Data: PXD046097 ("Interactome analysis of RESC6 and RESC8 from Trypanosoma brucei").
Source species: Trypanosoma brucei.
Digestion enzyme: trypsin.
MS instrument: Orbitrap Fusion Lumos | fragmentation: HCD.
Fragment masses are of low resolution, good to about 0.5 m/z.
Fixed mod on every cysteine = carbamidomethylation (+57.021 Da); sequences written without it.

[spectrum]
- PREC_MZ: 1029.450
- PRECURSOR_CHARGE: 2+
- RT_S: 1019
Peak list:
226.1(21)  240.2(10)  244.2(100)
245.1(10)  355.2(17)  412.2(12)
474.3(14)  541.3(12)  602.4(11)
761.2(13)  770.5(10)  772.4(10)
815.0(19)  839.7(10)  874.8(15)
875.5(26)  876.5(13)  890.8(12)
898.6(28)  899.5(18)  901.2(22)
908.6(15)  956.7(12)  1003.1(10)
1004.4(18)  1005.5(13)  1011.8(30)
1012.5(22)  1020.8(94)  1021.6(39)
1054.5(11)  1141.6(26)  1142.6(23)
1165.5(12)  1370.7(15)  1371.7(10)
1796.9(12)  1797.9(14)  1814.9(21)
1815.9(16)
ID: EQGDEETQHEGSEKTEPK - very high
Modified residues: none; Monoisotopic mass: 2056.8821 Da; Intensity explained: 70%; Backbone bonds with an ion: 9 of 17; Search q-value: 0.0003; Organism: Trypanosoma brucei; Neutral mass: 2056.885 Da; Order not fixed by the main ion series: E1-Q2, G3-D4, T7-Q8, G11-E13, T15-E16, P17-K18
Peak annotations: {"244.2": "y2", "1020.8": "parent-H2O²⁺", "1141.6": "y10", "875.5": "y8", "1142.6": "y10 iso1", "901.2": "y16²⁺", "226.1": "y2-H2O", "1814.9": "b16", "815.0": "y14²⁺", "1004.4": "y9", "355.2": "y3-H2O", "1815.9": "b16 iso1", "1370.7": "y12", "474.3": "y4", "1797.9": "b16-H2O iso1", "1005.5": "y9 iso1", "876.5": "y8 iso1", "1796.9": "b16-H2O", "541.3": "b5-H2O", "1165.5": "b10-H2O", "412.2": "b4-H2O", "602.4": "y5", "1054.5": "b9", "772.4": "b7-NH3", "1371.7": "y12 iso1", "240.2": "b2-H2O"}